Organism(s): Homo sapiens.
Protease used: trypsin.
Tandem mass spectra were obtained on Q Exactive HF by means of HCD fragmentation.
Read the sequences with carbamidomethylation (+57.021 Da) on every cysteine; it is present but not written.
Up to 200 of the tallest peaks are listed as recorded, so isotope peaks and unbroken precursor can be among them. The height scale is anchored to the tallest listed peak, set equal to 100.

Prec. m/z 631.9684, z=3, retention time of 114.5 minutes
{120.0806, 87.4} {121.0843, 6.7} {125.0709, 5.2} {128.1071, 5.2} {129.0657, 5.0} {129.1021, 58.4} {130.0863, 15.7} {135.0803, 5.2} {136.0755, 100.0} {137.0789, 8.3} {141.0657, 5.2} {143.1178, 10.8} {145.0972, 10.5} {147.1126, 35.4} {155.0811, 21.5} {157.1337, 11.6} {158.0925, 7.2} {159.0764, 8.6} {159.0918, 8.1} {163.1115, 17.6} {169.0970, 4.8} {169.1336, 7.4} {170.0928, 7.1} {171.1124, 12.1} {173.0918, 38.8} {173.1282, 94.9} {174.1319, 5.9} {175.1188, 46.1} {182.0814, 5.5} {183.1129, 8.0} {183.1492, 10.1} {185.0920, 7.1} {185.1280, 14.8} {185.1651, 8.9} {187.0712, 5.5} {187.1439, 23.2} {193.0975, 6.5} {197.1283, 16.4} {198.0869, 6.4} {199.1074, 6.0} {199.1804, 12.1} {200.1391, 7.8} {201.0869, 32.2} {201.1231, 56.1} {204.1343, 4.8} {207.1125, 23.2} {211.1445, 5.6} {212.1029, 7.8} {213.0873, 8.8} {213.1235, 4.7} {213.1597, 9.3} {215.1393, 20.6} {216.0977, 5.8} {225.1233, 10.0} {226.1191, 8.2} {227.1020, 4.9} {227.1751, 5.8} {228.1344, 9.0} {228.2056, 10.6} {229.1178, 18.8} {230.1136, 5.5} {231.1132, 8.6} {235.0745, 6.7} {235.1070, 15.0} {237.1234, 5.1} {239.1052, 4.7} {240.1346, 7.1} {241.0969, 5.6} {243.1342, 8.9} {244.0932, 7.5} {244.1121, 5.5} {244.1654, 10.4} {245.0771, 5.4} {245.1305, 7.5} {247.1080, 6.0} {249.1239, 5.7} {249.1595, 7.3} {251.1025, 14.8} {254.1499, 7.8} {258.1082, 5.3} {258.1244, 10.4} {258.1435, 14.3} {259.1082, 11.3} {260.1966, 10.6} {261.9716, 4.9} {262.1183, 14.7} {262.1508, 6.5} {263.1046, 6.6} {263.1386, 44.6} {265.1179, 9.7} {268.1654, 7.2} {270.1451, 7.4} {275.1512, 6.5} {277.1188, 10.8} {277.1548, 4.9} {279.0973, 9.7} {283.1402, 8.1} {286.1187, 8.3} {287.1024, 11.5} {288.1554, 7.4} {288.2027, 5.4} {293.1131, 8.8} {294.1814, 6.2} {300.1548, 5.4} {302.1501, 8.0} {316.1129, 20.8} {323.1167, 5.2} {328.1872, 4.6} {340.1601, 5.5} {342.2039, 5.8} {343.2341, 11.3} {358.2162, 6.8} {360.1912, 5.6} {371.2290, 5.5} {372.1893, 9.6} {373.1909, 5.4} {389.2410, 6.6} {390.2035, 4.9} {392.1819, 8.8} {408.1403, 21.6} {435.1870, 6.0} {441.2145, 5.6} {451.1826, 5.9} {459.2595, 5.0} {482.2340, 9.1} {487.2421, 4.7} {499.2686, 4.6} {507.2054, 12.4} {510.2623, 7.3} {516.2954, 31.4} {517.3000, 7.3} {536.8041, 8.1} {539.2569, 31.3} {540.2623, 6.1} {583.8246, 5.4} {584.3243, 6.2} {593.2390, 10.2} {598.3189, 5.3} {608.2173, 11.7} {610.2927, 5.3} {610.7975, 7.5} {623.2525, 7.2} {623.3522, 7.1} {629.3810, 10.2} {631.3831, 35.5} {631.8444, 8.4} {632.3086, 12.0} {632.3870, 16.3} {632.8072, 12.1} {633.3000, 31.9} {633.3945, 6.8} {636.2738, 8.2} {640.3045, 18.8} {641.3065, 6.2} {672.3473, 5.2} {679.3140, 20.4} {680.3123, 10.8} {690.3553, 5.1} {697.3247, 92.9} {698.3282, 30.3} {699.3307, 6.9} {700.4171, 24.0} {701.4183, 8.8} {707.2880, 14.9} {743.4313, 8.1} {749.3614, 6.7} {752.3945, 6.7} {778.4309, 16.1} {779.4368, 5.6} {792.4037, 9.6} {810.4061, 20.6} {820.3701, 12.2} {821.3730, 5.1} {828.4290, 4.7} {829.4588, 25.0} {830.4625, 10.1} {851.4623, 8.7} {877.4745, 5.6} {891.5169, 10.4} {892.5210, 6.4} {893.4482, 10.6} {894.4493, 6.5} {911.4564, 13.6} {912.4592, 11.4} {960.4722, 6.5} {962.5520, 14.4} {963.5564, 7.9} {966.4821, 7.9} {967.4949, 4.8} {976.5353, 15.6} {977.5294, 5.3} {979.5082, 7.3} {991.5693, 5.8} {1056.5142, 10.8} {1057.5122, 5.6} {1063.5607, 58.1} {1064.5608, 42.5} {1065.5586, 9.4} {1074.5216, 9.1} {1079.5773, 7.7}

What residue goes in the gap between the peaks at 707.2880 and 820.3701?
Delta = 113.0821; match: leucine or isoleucine (L/I) (residue mass 113.0841).

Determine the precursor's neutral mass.
M = (m/z − 1.00728) × 3 = 1892.883 Da.

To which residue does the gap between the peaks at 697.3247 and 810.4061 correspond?
Here the gap is 113.0814, a match for leucine or isoleucine (L/I) with its residue mass of 113.0841.

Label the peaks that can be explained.
175.1188 y(1) +R, 482.2340 y(4) +SYG, 539.2569 y(5) +G, 640.3045 y(6) +T, 697.3247 y(7) +G, 810.4061 y(8) +I, 911.4564 y(9) +T, 1074.5216 y(10) +Y, 201.0869 b(2) +AE, 316.1129 b(3) +D, 608.2173 b(5) +YE, 707.2880 b(6) +V, 820.3701 b(7) +L, 158.0925 y(1)-NH3, 679.3140 y(7)-H2O, 340.1601 y(7)-H2O++, 792.4037 y(8)-H2O, 893.4482 y(9)-H2O, 1056.5142 y(10)-H2O, 173.0918 a(2), 198.0869 int. GTG-H2O, 216.0977 int. GTG, 342.2039 int. EVL, 392.1819 int. YEV, 408.1403 int. EDY, 507.2054 int. DYEV, 136.0755 Y immonium, 137.0789 Y immonium iso1, 540.2623 y(5) iso1, 641.3065 y(6) iso1, 680.3123 y(7)-H2O iso1, 698.3282 y(7) iso1, 699.3307 y(7) iso2, 821.3730 b(7) iso1, 894.4493 y(9)-H2O iso1, 912.4592 y(9) iso1, 1057.5122 y(10)-H2O iso1

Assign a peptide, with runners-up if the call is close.
AEDYEVLYTIGTGSYGR 0.99